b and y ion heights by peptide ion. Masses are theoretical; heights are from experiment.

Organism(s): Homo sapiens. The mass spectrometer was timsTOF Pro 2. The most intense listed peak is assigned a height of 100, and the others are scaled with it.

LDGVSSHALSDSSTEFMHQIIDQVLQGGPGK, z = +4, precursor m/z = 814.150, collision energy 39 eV
1. 1620.85|6 [y15]
2. 1489.81|9 [y14]
3. 1486.67|6 [b15]
4. 1357.62|6 [b14]
5. 1356.15|14 [b25(2+)]
6. 1352.75|8 [y13]
7. 1299.61|10 [b24(2+)]
8. 1279.63|21 [y24(2+)]
9. 1256.58|7 [b13]
10. 1250.08|11 [b23(2+)]
11. 1244.11|8 [y23(2+)]
12. 1224.69|10 [y12]
13. 1187.57|11 [y22(2+)]
14. 1186.05|7 [b22(2+)]
15. 1169.54|8 [b12]
16. 1144.05|8 [y21(2+)]
17. 1128.53|16 [b21(2+)]
18. 1111.61|3 [y11]
19. 1086.54|23 [y20(2+)]
20. 1082.51|5 [b11]
21. 1071.99|10 [b20(2+)]
22. 1043.03|10 [y19(2+)]
23. 1015.45|9 [b19(2+)]
24. 999.51|9 [y18(2+)]
25. 998.53|21 [y10]
26. 967.48|6 [b10]
27. 951.42|11 [b18(2+)]
28. 948.99|10 [y17(2+)]
29. 884.46|1 [y16(2+)]
30. 883.50|8 [y9]
31. 882.89|12 [b17(2+)]
32. 880.45|12 [b9]
33. 817.37|12 [b16(2+)]
34. 810.93|20 [y15(2+)]
35. 767.37|18 [b8]
36. 755.44|15 [y8]
37. 745.41|19 [y14(2+)]
38. 679.32|12 [b14(2+)]
39. 656.37|100 [y7]
40. 628.79|11 [b13(2+)]
41. 585.28|28 [b12(2+)]
42. 556.31|10 [y11(2+)]
43. 543.29|38 [y6]
44. 541.76|13 [b11(2+)]
45. 499.77|10 [y10(2+)]
46. 484.25|17 [b10(2+)]
47. 442.25|15 [y9(2+)]
48. 440.73|12 [b9(2+)]
49. 415.23|24 [y5]
50. 385.21|11 [b4]
51. 358.21|11 [y4]
52. 328.69|18 [y7(2+)]
53. 301.19|16 [y3]
54. 286.14|13 [b3]
55. 272.15|15 [y6(2+)]
56. 229.12|27 [b2]

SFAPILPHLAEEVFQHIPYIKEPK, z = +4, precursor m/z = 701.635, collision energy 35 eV
1. 1124.65|45 [y9]
2. 1095.57|54 [b19(2+)]
3. 1088.08|51 [y18(2+)]
4. 1047.60|7 [b10]
5. 987.59|16 [y8]
6. 874.50|36 [y7]
7. 776.41|73 [b14(2+)]
8. 432.24|73 [b8(2+)]
9. 244.17|100 [y2]
10. 235.11|66 [b2]

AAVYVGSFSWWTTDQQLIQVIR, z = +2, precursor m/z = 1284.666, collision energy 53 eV
1. 997.62|71 [y8]
2. 882.44|55 [b9]
3. 869.56|87 [y7]
4. 795.40|36 [b8]
5. 741.50|74 [y6]
6. 648.34|62 [b7]
7. 628.41|100 [y5]
8. 515.33|61 [y4]
9. 405.21|80 [b4]
10. 387.27|55 [y3]
11. 288.20|98 [y2]

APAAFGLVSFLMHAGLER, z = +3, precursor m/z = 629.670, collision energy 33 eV
1. 926.49|28 [y8]
2. 908.48|57 [y17(2+)]
3. 859.96|45 [y16(2+)]
4. 824.44|83 [y15(2+)]
5. 813.40|54 [y7]
6. 788.92|71 [y14(2+)]
7. 715.38|84 [y13(2+)]
8. 682.36|68 [y6]
9. 630.33|19 [y11(2+)]
10. 545.30|79 [y5]
11. 474.27|41 [y4]
12. 304.16|64 [y2]
13. 240.13|100 [b3]

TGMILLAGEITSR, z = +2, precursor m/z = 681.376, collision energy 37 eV
1. 1260.70|4 [y12]
2. 1203.68|6 [y11]
3. 1072.64|13 [y10]
4. 959.55|40 [y9]
5. 846.47|48 [y8]
6. 757.43|9 [b8]
7. 733.38|100 [y7]
8. 700.41|7 [b7]
9. 662.35|57 [y6]
10. 629.37|12 [b6]
11. 605.33|4 [y5]
12. 516.29|30 [b5]
13. 476.28|11 [y4]
14. 403.20|25 [b4]
15. 363.20|22 [y3]
16. 290.12|9 [b3]

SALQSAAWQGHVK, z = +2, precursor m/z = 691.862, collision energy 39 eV
1. 1111.56|17 [y10]
2. 983.51|77 [y9]
3. 896.47|63 [y8]
4. 825.44|44 [y7]
5. 754.40|50 [y6]
6. 568.32|100 [y5]
7. 558.29|47 [b6]
8. 440.26|93 [y4]
9. 400.22|71 [b4]
10. 272.16|71 [b3]

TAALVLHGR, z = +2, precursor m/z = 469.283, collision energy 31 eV
1. 836.51|39 [y8]
2. 765.47|45 [y7]
3. 694.44|100 [y6]
4. 581.35|67 [y5]
5. 482.28|45 [y4]
6. 456.28|34 [b5]
7. 369.20|19 [y3]

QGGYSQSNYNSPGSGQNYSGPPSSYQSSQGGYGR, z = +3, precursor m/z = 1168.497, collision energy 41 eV
1. 1612.66|28 [b16]
2. 1506.14|35 [y29(2+)]
3. 1484.60|43 [b15]
4. 1470.66|25 [y14]
5. 1442.11|54 [y28(2+)]
6. 1427.58|6 [b14]
7. 1373.61|25 [y13]
8. 1203.02|46 [y24(2+)]
9. 1189.52|31 [y11]
10. 1186.48|35 [b11]
11. 1159.51|50 [y23(2+)]
12. 1102.49|32 [y10]
13. 1099.44|33 [b10]
14. 1082.47|6 [y21(2+)]
15. 1038.95|30 [y20(2+)]
16. 985.40|50 [b9]
17. 946.41|44 [y18(2+)]
18. 939.43|77 [y9]
19. 889.39|40 [y17(2+)]
20. 822.34|42 [b8]
21. 811.37|37 [y8]
22. 807.86|54 [y16(2+)]
23. 764.34|81 [y15(2+)]
24. 735.83|100 [y14(2+)]
25. 708.29|33 [b7]
26. 637.31|46 [y6]
27. 621.26|36 [b6]
28. 509.25|21 [y5]
29. 493.20|54 [b5]
30. 406.17|53 [b4]